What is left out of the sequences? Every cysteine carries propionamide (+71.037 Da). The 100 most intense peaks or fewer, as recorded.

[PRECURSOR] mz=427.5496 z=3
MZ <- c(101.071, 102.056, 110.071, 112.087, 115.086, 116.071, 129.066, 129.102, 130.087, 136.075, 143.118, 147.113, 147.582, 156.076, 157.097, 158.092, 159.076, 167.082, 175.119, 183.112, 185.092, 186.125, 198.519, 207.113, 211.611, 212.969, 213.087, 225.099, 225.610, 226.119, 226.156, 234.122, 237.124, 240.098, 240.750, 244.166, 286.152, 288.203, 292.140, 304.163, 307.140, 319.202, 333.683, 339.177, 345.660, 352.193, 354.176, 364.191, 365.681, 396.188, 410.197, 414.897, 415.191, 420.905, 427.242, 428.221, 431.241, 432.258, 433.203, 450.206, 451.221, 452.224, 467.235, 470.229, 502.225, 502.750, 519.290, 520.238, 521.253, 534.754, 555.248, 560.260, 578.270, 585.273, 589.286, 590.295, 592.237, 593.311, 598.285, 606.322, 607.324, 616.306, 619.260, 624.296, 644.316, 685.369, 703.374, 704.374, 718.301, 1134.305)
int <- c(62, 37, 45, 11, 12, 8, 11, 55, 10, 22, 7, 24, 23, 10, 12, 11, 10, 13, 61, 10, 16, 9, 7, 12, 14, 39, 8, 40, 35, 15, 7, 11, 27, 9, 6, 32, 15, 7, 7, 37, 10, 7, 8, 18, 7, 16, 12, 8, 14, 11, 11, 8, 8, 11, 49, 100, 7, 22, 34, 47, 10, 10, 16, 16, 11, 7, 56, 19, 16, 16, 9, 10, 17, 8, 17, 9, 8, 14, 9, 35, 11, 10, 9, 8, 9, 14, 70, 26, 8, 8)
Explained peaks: 175.119 [y1 +R] | 288.203 [y2 +L] | 432.258 [y4 +GS] | 519.290 [y5 +S] | 606.322 [y6 +S] | 703.374 [y7 +P] | 352.193 [y7(2+)] | 225.099 [b2 +HS] | 450.206 [b4 +PQ] | 225.610 [b4(2+)] | 578.270 [b5 +Q] | 158.092 [y1-NH3] | 685.369 [y7-H2O] | 560.260 [b5-H2O] | 354.176 [internal-PQQ] | 101.071 [imm. Q] | 110.071 [imm. H] | 112.087 [imm. R-NH3] | 607.324 [y6 13C] | 704.374 [y7 13C]
Proposed peptide: HSPQQPSSGSLR
Conf.: near certain, 99%
Competing matches: none found
PTMs: none | Calculated monoisotopic mass: 1279.6269 Da | Precursor error: +0.0 ppm | Explained intensity: 36% | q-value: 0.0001 | Protein: Zona occludens protein 1 (TJP1, A0AAA9S4Y0) | Species: Bos taurus | Precursor neutral mass: 1279.627 Da

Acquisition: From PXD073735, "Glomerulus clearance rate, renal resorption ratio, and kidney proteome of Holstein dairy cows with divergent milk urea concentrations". The sample originates from Bos taurus. Recorded for this sample: strain: German Holstein; material: kidney cortex and medulla; medium: total mixed ration, 15% crude protein. Protease used: trypsin. Spectra from Q Exactive HF.